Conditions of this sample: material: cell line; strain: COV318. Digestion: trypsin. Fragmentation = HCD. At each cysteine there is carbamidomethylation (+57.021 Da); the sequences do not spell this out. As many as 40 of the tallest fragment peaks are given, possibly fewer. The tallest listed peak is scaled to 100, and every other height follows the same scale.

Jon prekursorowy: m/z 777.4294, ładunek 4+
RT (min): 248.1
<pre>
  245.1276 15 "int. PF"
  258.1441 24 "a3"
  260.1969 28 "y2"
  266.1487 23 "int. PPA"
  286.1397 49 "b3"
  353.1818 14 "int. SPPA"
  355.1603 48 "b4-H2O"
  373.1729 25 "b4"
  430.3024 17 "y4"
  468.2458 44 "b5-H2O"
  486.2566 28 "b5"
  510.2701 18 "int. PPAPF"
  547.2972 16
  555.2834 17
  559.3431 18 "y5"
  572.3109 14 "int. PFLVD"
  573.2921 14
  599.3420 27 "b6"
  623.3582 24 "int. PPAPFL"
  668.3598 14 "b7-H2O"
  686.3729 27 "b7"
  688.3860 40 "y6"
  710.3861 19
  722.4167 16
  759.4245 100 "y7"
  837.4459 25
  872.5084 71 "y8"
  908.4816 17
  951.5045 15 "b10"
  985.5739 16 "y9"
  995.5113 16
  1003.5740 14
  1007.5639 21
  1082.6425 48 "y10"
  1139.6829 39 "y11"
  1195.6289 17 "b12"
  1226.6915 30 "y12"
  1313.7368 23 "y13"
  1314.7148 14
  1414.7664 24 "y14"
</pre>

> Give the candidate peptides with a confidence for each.
DGISLISPPAPFLVDAVTSSGPILAEEAVLK (confidence 0.99)

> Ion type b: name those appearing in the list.
b3, b4, b5, b6, b7, b10 and b12.